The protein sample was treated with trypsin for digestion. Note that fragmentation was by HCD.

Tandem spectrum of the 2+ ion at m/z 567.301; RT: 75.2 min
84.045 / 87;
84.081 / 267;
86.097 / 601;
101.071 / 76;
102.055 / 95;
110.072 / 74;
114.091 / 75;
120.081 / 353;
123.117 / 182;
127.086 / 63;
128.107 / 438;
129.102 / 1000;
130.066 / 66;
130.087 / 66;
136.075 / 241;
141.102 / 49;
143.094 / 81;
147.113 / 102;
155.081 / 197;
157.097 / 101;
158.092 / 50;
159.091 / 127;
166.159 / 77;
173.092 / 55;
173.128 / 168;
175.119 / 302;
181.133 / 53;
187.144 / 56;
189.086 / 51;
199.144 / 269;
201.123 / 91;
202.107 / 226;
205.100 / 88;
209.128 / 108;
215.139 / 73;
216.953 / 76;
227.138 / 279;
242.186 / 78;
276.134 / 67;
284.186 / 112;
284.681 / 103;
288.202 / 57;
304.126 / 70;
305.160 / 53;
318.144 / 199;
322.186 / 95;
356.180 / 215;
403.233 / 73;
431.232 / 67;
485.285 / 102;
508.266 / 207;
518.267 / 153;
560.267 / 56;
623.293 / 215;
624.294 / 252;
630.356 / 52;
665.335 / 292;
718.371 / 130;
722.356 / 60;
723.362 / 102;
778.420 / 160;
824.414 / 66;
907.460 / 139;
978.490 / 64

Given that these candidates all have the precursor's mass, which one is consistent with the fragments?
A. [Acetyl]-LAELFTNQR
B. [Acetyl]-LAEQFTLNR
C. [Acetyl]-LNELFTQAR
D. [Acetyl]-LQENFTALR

A, that is, [Acetyl]-LAELFTNQR. b and y ions with a match: 8 for A, 6 for B, 2 for C and 3 for D.

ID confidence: 85%
Explained peaks:
imm. E-18: 84.045
imm. L/I: 86.097
imm. Q: 101.071
imm. E: 102.055
imm. F: 120.081
a1: 128.107
y1-17: 158.092
y1: 175.119
a2: 199.144
b2-18: 209.128
b2: 227.138
b3: 356.180
y4: 518.267
y5: 665.335
y6: 778.420
y7: 907.460
y8: 978.490